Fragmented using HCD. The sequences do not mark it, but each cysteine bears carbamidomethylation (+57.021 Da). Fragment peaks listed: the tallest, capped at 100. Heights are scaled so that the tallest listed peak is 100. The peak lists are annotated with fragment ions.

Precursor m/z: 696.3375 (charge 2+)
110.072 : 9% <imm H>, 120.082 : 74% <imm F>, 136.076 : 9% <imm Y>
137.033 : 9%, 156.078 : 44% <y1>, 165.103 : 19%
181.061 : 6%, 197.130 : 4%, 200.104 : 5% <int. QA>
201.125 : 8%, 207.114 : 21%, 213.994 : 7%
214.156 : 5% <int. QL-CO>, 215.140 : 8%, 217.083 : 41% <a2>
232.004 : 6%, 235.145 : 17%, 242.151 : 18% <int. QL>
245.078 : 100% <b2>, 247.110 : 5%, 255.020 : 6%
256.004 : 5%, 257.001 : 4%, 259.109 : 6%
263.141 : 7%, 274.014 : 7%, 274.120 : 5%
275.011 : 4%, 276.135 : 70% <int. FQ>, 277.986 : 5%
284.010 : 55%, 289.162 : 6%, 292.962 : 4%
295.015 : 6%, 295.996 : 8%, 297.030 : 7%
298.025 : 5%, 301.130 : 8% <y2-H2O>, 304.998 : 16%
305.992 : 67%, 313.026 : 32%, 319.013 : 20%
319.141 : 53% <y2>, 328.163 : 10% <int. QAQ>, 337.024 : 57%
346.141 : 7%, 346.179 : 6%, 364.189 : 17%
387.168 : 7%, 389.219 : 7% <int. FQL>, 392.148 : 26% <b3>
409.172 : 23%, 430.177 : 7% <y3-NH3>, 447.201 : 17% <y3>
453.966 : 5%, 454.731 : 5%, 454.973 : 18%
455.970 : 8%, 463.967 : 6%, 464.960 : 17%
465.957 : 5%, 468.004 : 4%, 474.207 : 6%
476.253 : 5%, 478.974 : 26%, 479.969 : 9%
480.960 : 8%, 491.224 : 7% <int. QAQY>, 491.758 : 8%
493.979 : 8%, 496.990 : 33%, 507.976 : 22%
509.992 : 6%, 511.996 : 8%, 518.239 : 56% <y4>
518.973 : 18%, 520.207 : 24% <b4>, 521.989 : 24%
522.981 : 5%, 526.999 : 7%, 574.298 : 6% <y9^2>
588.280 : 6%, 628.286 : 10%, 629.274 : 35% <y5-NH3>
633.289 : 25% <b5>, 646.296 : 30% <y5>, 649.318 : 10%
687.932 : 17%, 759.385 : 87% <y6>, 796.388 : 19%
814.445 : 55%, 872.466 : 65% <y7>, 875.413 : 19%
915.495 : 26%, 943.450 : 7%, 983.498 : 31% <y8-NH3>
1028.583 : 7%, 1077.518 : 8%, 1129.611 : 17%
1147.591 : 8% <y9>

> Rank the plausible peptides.
- DEFQLLQAQYH 0.99

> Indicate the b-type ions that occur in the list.
b2, b3, b4 and b5.